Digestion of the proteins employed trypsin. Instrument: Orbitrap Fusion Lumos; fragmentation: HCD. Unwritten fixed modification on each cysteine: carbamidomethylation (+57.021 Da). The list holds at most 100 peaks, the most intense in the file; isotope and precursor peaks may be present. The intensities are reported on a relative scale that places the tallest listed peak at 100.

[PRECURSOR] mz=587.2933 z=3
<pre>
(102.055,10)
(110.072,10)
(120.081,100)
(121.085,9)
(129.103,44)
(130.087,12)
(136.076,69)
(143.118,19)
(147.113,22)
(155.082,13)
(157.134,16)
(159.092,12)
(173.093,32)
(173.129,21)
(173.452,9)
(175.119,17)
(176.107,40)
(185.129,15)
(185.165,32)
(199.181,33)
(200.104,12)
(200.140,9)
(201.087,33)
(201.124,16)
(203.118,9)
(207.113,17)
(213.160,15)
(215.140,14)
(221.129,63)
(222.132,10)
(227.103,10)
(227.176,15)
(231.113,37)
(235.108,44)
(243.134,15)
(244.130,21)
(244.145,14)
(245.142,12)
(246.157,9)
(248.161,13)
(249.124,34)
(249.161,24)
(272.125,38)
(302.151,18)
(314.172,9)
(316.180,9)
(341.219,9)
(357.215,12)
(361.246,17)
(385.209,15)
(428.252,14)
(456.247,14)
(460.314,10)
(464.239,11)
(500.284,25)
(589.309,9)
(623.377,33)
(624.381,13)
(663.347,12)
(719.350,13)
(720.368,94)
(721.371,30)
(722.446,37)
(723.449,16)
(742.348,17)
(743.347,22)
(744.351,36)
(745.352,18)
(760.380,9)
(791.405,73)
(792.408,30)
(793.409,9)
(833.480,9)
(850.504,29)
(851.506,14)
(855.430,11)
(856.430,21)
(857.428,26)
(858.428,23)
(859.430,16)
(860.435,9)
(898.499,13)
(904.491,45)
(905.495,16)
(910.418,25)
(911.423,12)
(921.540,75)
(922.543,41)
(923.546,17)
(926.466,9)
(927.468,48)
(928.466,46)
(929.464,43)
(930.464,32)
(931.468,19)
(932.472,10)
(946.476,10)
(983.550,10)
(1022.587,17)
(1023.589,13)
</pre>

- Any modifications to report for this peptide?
  None.

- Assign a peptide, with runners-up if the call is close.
  AEIIEYNPGFEVNHK
Match confidence: secure

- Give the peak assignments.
  y1 147.113; y8 927.468; y8++ 464.239; b2 201.087; b3 314.172; y1-H2O 129.103; y1-NH3 130.087; a2 173.093; E immonium 102.055; H immonium 110.072; F immonium 120.081; Y immonium 136.076; F immonium iso1 121.085; y8 iso1 928.466; y8 iso2 929.464; y8 iso3 930.464

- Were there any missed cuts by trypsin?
  None were missed.

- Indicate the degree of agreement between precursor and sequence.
  From the calculated m/z, 587.2932, an error of +0.2 ppm follows.